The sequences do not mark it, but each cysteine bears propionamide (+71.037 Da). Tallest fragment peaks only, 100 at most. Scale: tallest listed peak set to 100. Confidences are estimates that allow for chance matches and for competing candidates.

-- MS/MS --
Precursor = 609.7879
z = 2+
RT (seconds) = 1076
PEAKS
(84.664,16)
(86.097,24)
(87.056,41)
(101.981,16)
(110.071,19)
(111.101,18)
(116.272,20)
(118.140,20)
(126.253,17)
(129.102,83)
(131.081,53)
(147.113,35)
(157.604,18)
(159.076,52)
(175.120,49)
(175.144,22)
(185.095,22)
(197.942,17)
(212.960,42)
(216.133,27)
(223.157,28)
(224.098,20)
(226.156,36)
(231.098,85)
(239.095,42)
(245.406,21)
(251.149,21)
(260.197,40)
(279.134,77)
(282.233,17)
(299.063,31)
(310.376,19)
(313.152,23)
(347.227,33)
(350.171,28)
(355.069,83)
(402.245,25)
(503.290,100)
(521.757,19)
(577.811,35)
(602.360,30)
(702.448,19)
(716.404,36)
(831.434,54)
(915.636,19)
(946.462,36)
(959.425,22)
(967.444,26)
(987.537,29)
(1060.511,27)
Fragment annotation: 175.120 -> y1; 402.245 -> y3; 503.290 -> y4; 602.360 -> y5; 716.404 -> y6; 831.434 -> y7; 946.462 -> y8; 1060.511 -> y9; 159.076 -> b2; 521.757 -> y9-H2O++; 131.081 -> a2; 87.056 -> immonium N
Likeliest peptide: SANDDNVTQVR (0.99)
Modifications: none
Formula: C47H79N17O21
Monoisotopic mass: 1217.5636 Da
Source protein: Catalase (CAT, P00432)
Residues whose order the peaks leave open: S1-A2, Q9-V10

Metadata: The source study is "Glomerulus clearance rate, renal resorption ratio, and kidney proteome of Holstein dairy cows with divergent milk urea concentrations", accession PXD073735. Sample origin: Bos taurus. Sample conditions: strain: German Holstein; material: kidney cortex and medulla; medium: total mixed ration, 15% crude protein. Enzymatic digestion was performed using trypsin. The data come from Q Exactive HF.